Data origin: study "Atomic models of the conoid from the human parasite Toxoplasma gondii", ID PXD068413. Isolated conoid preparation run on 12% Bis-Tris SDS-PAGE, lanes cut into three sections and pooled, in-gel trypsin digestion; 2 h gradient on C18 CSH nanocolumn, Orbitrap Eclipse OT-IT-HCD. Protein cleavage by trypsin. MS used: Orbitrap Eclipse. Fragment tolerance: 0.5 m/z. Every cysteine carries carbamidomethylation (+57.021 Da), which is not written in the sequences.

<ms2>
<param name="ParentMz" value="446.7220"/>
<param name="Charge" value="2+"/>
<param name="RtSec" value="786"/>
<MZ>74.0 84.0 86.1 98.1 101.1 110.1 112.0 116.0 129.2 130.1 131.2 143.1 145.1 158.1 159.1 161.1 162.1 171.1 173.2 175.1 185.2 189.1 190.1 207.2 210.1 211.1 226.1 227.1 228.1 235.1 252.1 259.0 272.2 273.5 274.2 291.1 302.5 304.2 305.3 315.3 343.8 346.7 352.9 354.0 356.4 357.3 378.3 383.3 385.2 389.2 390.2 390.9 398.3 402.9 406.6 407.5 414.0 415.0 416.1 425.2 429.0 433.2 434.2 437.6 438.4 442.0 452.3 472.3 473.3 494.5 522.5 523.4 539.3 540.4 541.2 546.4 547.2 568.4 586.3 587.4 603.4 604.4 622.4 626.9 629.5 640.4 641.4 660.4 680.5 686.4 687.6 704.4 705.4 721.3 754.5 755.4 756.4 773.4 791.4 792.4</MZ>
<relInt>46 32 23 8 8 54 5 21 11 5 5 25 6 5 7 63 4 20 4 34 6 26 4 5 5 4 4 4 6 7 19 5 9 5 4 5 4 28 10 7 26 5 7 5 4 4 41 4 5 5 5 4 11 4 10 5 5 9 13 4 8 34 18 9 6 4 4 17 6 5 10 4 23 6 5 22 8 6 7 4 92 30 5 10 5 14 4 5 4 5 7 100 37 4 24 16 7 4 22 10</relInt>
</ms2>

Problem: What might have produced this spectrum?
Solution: TSTGLEER, almost certain

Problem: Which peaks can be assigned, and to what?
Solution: a1+ (74.0), imm L/I (86.1), y1-NH3+ (158.1), a2+ (161.1), b2-H2O+ (171.1), y1+ (175.1), b2+ (189.1), b3-H2O+ (272.2), y2+ (304.2), y3+ (433.2), y4+ (546.4), y4+ M+1 (547.2), y5-NH3+ (586.3), y5+ (603.4), y5+ M+1 (604.4), y6-H2O+ (686.4), y6+ (704.4), y6+ M+1 (705.4), y7-H2O+ (773.4), y7+ (791.4), y7+ M+1 (792.4)

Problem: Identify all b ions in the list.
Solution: b2.